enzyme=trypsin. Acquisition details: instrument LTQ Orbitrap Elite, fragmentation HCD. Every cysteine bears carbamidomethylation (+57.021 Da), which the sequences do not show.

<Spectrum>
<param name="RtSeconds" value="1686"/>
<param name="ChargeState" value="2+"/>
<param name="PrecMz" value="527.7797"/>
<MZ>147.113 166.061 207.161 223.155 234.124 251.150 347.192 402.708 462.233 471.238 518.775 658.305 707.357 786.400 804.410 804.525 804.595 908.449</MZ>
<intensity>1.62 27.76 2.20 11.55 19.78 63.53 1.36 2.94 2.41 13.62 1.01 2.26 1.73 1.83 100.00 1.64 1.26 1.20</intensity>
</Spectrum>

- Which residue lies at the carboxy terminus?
  The residue is lysine (K).

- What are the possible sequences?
  IHPSSSVAEK (confidence 99%)

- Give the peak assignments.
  {"y1": 147.113, "y3": 347.192, "y7": 707.357, "y8": 804.410, "y8++": 402.708, "y9++": 471.238, "b2": 251.150, "b9": 908.449, "y8-H2O": 786.400, "y9-H2O++": 462.233, "a2": 223.155, "precursor-H2O++": 518.775}